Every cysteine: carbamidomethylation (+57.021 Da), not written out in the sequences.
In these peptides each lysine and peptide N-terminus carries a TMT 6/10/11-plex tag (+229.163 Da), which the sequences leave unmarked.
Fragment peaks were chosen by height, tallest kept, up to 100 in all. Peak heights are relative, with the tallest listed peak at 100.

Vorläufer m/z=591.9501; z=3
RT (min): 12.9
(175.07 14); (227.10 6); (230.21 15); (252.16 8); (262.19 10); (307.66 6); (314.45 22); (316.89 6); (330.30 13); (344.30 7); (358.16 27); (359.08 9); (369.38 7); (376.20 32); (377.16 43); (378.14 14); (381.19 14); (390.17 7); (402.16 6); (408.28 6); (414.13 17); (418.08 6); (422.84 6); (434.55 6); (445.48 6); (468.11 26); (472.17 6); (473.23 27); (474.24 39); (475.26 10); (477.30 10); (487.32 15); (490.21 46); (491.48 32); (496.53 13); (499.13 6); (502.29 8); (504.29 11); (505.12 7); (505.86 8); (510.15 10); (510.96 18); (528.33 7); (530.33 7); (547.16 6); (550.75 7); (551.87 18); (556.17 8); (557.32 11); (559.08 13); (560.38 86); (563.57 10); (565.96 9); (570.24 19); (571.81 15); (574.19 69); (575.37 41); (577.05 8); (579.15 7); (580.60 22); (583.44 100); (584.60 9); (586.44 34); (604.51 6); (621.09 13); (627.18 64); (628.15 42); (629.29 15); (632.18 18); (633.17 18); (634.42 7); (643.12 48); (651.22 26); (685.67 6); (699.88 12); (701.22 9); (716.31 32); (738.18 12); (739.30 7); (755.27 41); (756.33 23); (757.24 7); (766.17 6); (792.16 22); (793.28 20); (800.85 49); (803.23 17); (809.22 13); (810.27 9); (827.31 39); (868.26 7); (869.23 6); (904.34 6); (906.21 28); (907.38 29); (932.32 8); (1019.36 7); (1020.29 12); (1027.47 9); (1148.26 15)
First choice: EDTGCNLQHISDR (99%)
Chemical formula: C68[13C]4H117N22[15N]O27S
Calculated monoisotopic mass: 1772.8315 Da
Mass error: -1.7 ppm
Backbone bonds with an ion: 9 of 12
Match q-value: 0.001
Observed mass: 1772.828 Da
Interpreted peaks: y1 175.07; y3 377.16; y4-H2O 472.17; y4-NH3 473.23; b2 474.24; b2 13C 475.26; y4 490.21; y8(2+) 491.48; b7(2+) 510.15; a3 547.16; b3-H2O 557.32; y9(2+) 571.81; b8(2+) 574.19; y5 627.18; b4 632.18; b9(2+) 643.12; y11(2+) 651.22; y6 755.27; y6 13C 756.33; b5 792.16; b12(2+) 800.85; y7 868.26; b6 906.21; b7 1019.36

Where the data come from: The sample was prepared from Homo sapiens. The digest was prepared with trypsin. Peptide fragmentation: CID. Fragment m/z values are accurate only to about 0.5.